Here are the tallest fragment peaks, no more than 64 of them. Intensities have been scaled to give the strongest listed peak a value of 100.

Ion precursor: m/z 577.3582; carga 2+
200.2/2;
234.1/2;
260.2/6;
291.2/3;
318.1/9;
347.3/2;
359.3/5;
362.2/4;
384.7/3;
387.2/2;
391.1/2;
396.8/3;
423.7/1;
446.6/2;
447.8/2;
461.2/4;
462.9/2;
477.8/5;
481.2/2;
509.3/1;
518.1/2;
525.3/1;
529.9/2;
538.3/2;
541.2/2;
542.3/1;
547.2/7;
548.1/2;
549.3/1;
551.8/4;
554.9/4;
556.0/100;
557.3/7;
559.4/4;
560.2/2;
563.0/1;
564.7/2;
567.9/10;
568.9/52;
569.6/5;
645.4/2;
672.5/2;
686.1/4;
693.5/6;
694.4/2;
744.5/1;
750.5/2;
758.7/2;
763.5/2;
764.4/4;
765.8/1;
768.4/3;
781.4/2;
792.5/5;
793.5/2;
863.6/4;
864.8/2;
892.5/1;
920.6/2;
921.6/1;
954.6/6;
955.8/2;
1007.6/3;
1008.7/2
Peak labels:
y3: 291.2
y4: 362.2
y5: 461.2
y10: 954.6
y10^2: 477.8
b6: 693.5
b7: 792.5
b8: 863.6
b10: 1007.6
y6-NH3: 557.3
p-H2O^2: 567.9
b6 isotope: 694.4
b7 isotope: 793.5
b8 isotope: 864.8
y10 isotope: 955.8
b10 isotope: 1008.7
Top hit: (carb)-RPLVAIVAGSK - 0.85
Formula: C51H92N16O14
Calculated monoisotopic mass: 1152.6979 Da
Precursor error: +3.4 ppm
Explained intensity: 20%
Bonds covered: 5 of 10
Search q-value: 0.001
Taxon: Acidithiobacillus caldus

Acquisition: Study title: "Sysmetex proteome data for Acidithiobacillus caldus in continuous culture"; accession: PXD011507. Organism(s): Acidithiobacillus caldus. Sample conditions: strain: DSM 8584; genome: GCF_000175575.2; setting: axenic continuous culture, 38 °C; medium: Mackintosh basal salt medium with 5 mM potassium tetrathionate, pH 2.0. Proteins were digested with trypsin. Instrument = LTQ Orbitrap Elite; fragmentation = CID. Low-resolution MS/MS; allow 0.5 m/z on fragment masses.